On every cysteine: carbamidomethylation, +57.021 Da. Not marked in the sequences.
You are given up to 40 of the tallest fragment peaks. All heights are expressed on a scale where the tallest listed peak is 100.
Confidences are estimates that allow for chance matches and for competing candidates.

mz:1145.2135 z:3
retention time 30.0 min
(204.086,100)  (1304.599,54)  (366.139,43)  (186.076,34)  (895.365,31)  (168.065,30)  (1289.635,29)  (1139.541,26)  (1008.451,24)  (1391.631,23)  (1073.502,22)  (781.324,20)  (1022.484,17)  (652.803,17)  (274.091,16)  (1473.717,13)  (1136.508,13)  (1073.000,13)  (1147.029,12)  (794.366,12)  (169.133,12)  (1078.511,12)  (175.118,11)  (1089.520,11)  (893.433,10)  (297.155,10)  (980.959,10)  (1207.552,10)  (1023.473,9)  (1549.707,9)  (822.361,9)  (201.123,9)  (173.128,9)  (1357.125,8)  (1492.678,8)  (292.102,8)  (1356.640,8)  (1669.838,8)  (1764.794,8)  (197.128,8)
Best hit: VTPTEEHVEGPLPSPVTNGTSPAQLNGGSACSSR
Est. probability: 0.99
Modified residues: only the fixed ones; Bond coverage: 17 of 33; Order taken from the database: V1-T2, P3-H7, G10-L12, P13-S14, P15-V16, T17-N18, G27-S33
Annotated peaks: 169.13 PV-CO internal | 173.13 a2+ | 175.12 y1+ | 197.13 PV internal | 201.12 b2+ | 297.16 PAQ internal | 652.80 y13++ | 781.32 y8+ | 794.37 b7+ | 893.43 b8+ | 895.37 y9+ | 980.96 y20++ | 1008.45 y10+ | 1022.48 b9+ | 1073.00 y22++ | 1073.50 y22++ isotope | 1078.51 y32+++ | 1136.51 y11+ | 1139.54 precursor-NH3+++ | 1207.55 y12+ | 1289.64 b12+ | 1304.60 y13+ | 1391.63 y14+ | 1473.72 b14+ | 1492.68 y15+ | 1549.71 y16+ | 1669.84 b16+ | 1764.79 y18+

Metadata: Proteolysis was carried out with trypsin. Note that fragmentation was by HCD.